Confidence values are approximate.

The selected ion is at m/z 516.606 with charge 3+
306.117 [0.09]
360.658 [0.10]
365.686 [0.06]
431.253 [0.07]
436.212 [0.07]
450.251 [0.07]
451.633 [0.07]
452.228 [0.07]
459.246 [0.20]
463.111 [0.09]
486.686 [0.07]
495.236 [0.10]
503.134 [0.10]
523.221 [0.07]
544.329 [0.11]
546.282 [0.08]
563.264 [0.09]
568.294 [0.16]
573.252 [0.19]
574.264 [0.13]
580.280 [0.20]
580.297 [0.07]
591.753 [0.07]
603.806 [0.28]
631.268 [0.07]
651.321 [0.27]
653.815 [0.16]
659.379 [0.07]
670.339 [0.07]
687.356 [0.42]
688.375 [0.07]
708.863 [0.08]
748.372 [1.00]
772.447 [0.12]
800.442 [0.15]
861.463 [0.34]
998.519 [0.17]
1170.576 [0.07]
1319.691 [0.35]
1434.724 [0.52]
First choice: LDLAHHLPAQAD(-18.01)HK (confidence 80%)
Precursor neutral mass: 1546.796 Da
Explained peaks: 452.228 y4; 580.280 y5; 651.321 y6; 748.372 y7; 861.463 y8; 998.519 y9; 568.294 y10++; 603.806 y11++; 1319.691 y12; 1434.724 y13; 687.356 b6; 800.442 b7; 563.264 y5-NH3; 365.686 y7-H2O++; 708.863 y13-H2O++; 772.447 a7; 306.117 internal AD(-18.01)H; 459.246 internal LAHH

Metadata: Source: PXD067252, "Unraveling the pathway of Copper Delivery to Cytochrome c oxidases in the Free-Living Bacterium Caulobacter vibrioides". This one is from Caulobacter vibrioides NA1000. Experimental condition: strain: NA1000; material: whole cells. Proteins were digested with trypsin. MS/MS acquired on timsTOF Pro.